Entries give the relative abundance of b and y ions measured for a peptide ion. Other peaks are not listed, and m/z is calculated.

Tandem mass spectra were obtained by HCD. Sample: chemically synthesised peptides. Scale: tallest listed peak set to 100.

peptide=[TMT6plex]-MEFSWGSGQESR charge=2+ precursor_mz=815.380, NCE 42
175.119 76 "y1"; 262.151 100 "y2"; 361.211 74 "b1"; 391.194 9 "y3"; 490.253 100 "b2";
519.252 5 "y4"; 576.274 11 "y5"; 637.322 48 "b3"; 663.306 9 "y6"; 720.327 22 "y7";
724.354 60 "b4"; 906.406 16 "y8"; 910.433 13 "b5"; 967.455 15 "b6"; 993.438 15 "y9";
1054.487 6 "b7"; 1111.508 7 "b8"; 1140.507 16 "y10"; 1239.567 4 "b9"; 1269.549 9 "y11"

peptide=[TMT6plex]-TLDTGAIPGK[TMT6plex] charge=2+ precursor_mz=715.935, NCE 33
331.218 13 "b1"; 376.276 8 "y1"; 433.297 2 "y2"; 444.302 9 "b2"; 530.350 100 "y3";
559.329 36 "b3"; 643.434 9 "y4"; 660.377 6 "b4"; 714.471 3 "y5"; 717.398 8 "b5";
771.493 8 "y6"; 788.435 36 "b6"; 872.540 20 "y7"; 901.519 47 "b7"; 987.567 8 "y8";
1055.593 2 "b9"; 1100.651 7 "y9"

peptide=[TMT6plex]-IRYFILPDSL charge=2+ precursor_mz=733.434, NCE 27
219.134 6 "y2"; 334.161 1 "y3"; 343.254 1 "b1"; 431.214 52 "y4"; 461.789 5 "b5²⁺";
499.355 1 "b2"; 518.331 30 "b6²⁺"; 544.298 9 "y5"; 566.858 9 "b7²⁺"; 624.371 100 "b8²⁺";
667.887 27 "b9²⁺"; 809.487 2 "b4"; 922.571 8 "b5"; 1035.655 33 "b6"; 1247.735 3 "b8"

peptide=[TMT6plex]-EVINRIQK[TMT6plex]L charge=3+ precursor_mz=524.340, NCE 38
132.102 5 "y1"; 309.213 3 "y3²⁺"; 359.213 60 "b1"; 421.258 54 "b5²⁺"; 443.805 11 "y5²⁺";
458.281 100 "b2"; 477.800 5 "b6²⁺"; 489.360 79 "y2"; 500.827 14 "y6²⁺"; 541.830 8 "b7²⁺";
557.369 20 "y7²⁺"; 571.365 90 "b3"; 606.903 66 "y8²⁺"; 617.418 99 "y3"; 685.408 25 "b4";
730.502 51 "y4"; 1082.652 3 "b7"

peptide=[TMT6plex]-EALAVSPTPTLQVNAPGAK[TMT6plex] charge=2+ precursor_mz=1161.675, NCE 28
359.213 9 "b1"; 376.276 15 "y1"; 430.250 14 "b2"; 447.313 3 "y2"; 504.334 1 "y3";
543.334 31 "b3"; 601.387 91 "y4"; 614.371 53 "b4"; 662.893 4 "y11²⁺"; 672.424 21 "y5";
713.440 100 "b5"; 761.943 5 "y13²⁺"; 786.467 25 "y6"; 800.472 81 "b6"; 805.459 10 "y14²⁺";
854.993 1 "y15²⁺"; 885.536 13 "y7"; 890.512 2 "y16²⁺"; 947.054 2 "y17²⁺"; 982.573 2 "y18²⁺";
998.572 22 "b8"; 1013.594 10 "y8"; 1126.678 5 "y9"; 1196.672 4 "b10"; 1309.756 7 "b11";
1324.779 22 "y11"; 1425.826 3 "y12"; 1437.815 6 "b12"; 1522.879 31 "y13"; 1536.883 7 "b13";
1609.911 28 "y14"; 1650.926 4 "b14"; 1708.979 5 "y15"; 1721.964 8 "b15"; 1893.101 1 "y17"

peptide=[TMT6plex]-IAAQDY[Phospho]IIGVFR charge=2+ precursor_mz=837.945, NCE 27
175.119 38 "y1"; 322.187 30 "y2"; 343.254 100 "b1"; 414.291 61 "b2"; 421.256 9 "y3";
478.277 35 "y4"; 485.328 32 "b3"; 591.361 6 "y5"; 613.387 17 "b4"; 704.445 6 "y6";
728.414 67 "b5"; 947.475 49 "y7"; 971.444 8 "b6"; 1062.502 10 "y8"; 1084.528 12 "b7";
1197.612 22 "b8"; 1254.633 8 "b9"; 1261.598 25 "y10"; 1332.635 56 "y11"; 1353.702 15 "b10";
1500.770 11 "b11"

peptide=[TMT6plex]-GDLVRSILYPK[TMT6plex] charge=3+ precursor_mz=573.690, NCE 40
237.168 10 "y2²⁺"; 287.192 2 "b1"; 318.700 1 "y3²⁺"; 376.276 27 "y1"; 385.740 16 "b5²⁺";
402.219 31 "b2"; 429.256 9 "b6²⁺"; 473.328 100 "y2"; 485.798 8 "b7²⁺"; 515.303 25 "b3";
542.340 13 "b8²⁺"; 553.350 3 "y7²⁺"; 602.884 2 "y8²⁺"; 614.371 19 "b4"; 623.871 10 "b9²⁺";
636.392 21 "y3"; 659.426 23 "y9²⁺"; 672.398 3 "b10²⁺"; 716.940 1 "y10²⁺"; 749.476 11 "y4";
770.472 2 "b5"; 857.504 1 "b6"; 862.560 4 "y5"; 949.592 6 "y6"; 970.588 3 "b7";
1083.672 7 "b8"; 1246.736 9 "b9"

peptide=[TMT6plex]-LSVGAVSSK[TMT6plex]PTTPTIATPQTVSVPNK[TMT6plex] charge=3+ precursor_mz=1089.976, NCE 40
343.254 15 "b1"; 376.276 23 "y1"; 430.286 15 "b2"; 490.319 6 "y2"; 529.355 7 "b3";
586.376 13 "b4"; 587.371 100 "y3"; 644.405 17 "b9²⁺"; 657.413 16 "b5"; 686.440 8 "y4";
743.456 7 "b11²⁺"; 756.482 12 "b6"; 773.472 11 "y5"; 793.980 15 "b12²⁺"; 843.514 8 "b7";
872.540 5 "y6"; 893.030 13 "b14²⁺"; 930.546 6 "b8"; 949.572 7 "b15²⁺"; 973.588 4 "y7";
985.090 8 "b16²⁺"; 1035.614 4 "b17²⁺"; 1198.699 10 "y9"; 1287.804 10 "b9"

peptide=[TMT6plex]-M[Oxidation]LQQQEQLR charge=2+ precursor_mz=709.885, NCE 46
175.119 100 "y1"; 288.203 17 "y2"; 337.185 1 "y5²⁺"; 377.206 16 "b1"; 416.262 39 "y3";
490.290 11 "b2"; 545.304 11 "y4"; 618.348 10 "b3"; 673.363 13 "y5"; 746.407 4 "b4";
801.421 15 "y6"; 874.465 1 "b5"; 929.480 16 "y7"; 1042.564 27 "y8"

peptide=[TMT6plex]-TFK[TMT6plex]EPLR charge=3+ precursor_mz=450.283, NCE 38
175.119 85 "y1"; 288.203 2 "y2"; 331.218 11 "b1"; 385.256 45 "y3"; 418.276 40 "b3²⁺";
436.282 6 "y5²⁺"; 478.286 5 "b2"; 482.797 100 "b4²⁺"; 509.816 12 "y6²⁺"; 514.298 3 "y4";
531.323 22 "b5²⁺"; 587.865 24 "b6²⁺"

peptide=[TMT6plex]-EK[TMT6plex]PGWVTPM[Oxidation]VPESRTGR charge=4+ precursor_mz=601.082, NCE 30
175.119 17 "y1"; 288.664 100 "y5²⁺"; 333.188 4 "y3"; 358.739 46 "b2²⁺"; 401.712 29 "y7²⁺";
435.776 12 "b4²⁺"; 451.246 4 "y8²⁺"; 528.816 29 "b5²⁺"; 573.290 17 "y10²⁺"; 576.321 4 "y5";
578.350 46 "b6²⁺"; 623.814 8 "y11²⁺"; 628.874 83 "b7²⁺"; 673.348 8 "y12²⁺"; 681.705 8 "y16³⁺";
743.070 8 "b16³⁺"; 750.918 25 "b9²⁺"; 800.452 12 "b10²⁺"; 802.417 29 "y7"; 843.425 17 "y15²⁺";
913.500 8 "b12²⁺"; 1256.740 8 "b7"

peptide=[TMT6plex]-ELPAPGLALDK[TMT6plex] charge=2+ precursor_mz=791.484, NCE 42
359.213 100 "b1"; 376.276 45 "y1"; 471.795 2 "y7²⁺"; 472.297 30 "b2"; 491.303 11 "y2";
569.350 8 "b3"; 604.387 7 "y3"; 612.382 6 "y10²⁺"; 640.387 8 "b4"; 675.424 7 "y4";
788.508 2 "y5"; 794.461 2 "b6"; 845.529 3 "y6"; 907.545 1 "b7"; 942.582 13 "y7";
978.582 1 "b8"; 1013.619 2 "y8"; 1110.672 5 "y9"

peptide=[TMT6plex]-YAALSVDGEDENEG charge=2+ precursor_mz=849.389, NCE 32
205.082 6 "y2"; 319.125 8 "y3"; 393.234 23 "b1"; 464.271 31 "b2"; 535.308 77 "b3";
648.392 100 "b4"; 735.424 97 "b5"; 834.492 51 "b6"; 949.519 74 "b7"; 1006.541 23 "b8";
1135.583 42 "b9"; 1250.610 28 "b10"; 1379.653 24 "b11"

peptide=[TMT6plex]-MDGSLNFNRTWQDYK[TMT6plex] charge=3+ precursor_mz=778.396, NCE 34
361.211 20 "b1"; 376.276 51 "y1"; 391.716 2 "y4²⁺"; 476.238 65 "b2"; 533.259 5 "b3";
539.339 100 "y2"; 620.291 16 "b4"; 632.819 14 "b9²⁺"; 654.366 23 "y3"; 670.351 4 "y8²⁺";
683.343 5 "b10²⁺"; 733.375 14 "b5"; 743.886 3 "y9²⁺"; 776.382 3 "b11²⁺"; 782.425 19 "y4";
800.907 3 "y10²⁺"; 840.412 5 "b12²⁺"; 847.418 20 "b6"; 857.449 3 "y11²⁺"; 897.925 67 "b13²⁺";
900.965 2 "y12²⁺"; 929.476 39 "y13²⁺"; 968.504 10 "y5"; 986.989 9 "y14²⁺"; 994.487 6 "b7";
1069.552 10 "y6"; 1108.529 3 "b8"